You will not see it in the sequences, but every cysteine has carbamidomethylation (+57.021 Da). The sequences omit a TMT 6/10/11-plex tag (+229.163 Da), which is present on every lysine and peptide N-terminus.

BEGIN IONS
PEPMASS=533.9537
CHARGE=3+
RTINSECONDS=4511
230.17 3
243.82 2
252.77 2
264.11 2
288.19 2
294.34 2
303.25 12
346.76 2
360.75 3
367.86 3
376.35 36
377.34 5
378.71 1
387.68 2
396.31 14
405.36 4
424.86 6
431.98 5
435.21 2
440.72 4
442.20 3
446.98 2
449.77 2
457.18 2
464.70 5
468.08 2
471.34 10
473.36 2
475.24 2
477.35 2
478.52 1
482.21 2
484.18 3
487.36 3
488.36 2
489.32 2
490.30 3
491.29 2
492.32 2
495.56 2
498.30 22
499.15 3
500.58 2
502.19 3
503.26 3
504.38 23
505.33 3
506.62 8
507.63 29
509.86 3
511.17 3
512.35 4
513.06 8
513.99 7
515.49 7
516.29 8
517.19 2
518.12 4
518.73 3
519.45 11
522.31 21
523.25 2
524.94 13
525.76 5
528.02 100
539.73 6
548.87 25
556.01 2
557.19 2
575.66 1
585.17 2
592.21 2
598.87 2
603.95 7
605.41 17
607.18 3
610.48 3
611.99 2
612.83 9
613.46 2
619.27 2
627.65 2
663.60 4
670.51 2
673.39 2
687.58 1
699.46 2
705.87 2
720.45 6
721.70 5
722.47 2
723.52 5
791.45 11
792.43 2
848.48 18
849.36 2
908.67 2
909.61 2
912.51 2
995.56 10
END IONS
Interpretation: DM[Oxidation]DIAGFTQK
Probability correct: 99%
Close rivals: none close
Modifications: oxidation on M2
Chemical formula: C64[13C]8H116N14[15N]2O22S
Monoisotopic mass: 1598.8380 Da
Error: +0.8 ppm
Matched intensity: 53%
Bonds covered: 6 of 9
From protein: Unconventional myosin-XVIIIa (MYO18A, Q92614)
Peak labels:
376.35 → y1
504.38 → y2
605.41 → y3
303.25 → y3^2
405.36 → y5^2
720.45 → b4
791.45 → b5
848.48 → b6
424.86 → b6^2
995.56 → b7
498.30 → b7^2
548.87 → b8^2
612.83 → b9^2
487.36 → y2-NH3
396.31 → b5^2 or y5-H2O^2
528.02 → precursor-H2O^3
377.34 → y1 M+1
488.36 → y2-NH3 M+1
505.33 → y2 M+1
792.43 → b5 M+1
849.36 → b6 M+1

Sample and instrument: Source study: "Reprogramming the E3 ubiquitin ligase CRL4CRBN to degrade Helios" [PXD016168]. The sample material stems from Homo sapiens. The sample: run type: fraction series; strain: Jurkat; material: cells; health: T-cell acute lymphoblastic leukemia cell line; time: 4 hours; tmt channels: vehicle (DMSO) x3, ALV1 1 µM, ALV2 1 µM; fraction: 12. Digestion enzyme: trypsin. Fragmentation by CID; spectra measured on Orbitrap Fusion Lumos. Fragment masses are of low resolution, good to about 0.5 m/z.